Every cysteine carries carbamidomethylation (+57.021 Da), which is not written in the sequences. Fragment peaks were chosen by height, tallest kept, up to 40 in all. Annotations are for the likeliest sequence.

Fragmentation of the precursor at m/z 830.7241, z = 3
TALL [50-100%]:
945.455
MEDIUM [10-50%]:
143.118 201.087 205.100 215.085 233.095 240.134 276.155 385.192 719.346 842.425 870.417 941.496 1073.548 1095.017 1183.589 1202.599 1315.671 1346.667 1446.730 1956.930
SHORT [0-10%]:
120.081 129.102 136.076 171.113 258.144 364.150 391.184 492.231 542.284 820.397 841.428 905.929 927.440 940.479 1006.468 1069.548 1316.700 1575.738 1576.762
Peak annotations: 120.081: F immonium, 129.102: y1-H2O, 136.076: Y immonium, 143.118: a2, 171.113: b2, 205.100: int(MT-CO), 215.085: int(MT-H2O), 233.095: int(MT), 258.144: y2-H2O, 276.155: y2, 364.150: int(AYE), 385.192: b4-H2O, 391.184: y3, 492.231: y4, 719.346: y6, 927.440: y8-H2O, 945.455: y8, 1073.548: y9, 1095.017: y18++, 1202.599: y10, 1315.671: y11, 1446.730: y12, 1575.738: y13, 1956.930: y16
Putative peptide: GLMTMFAYEMLEKPENLTDEK
Probability correct: 0.99
Next best: -
Modified residues: none
Molecular formula: C109H172N24O36S3
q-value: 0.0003
Precursor neutral mass: 2489.150 Da

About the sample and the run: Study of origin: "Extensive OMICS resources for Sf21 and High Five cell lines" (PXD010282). Species in the dataset: Spodoptera frugiperda and Trichoplusia ni. Sample details: strain: High Five; material: cells; extract: tryptic peptides, high pH reversed-phase prefractionated; method: MaxQuant Andromeda peak list, HCD FTMS. For digestion, trypsin was used. Where isotope peaks gave a fragment's charge, it was converted to its singly charged m/z.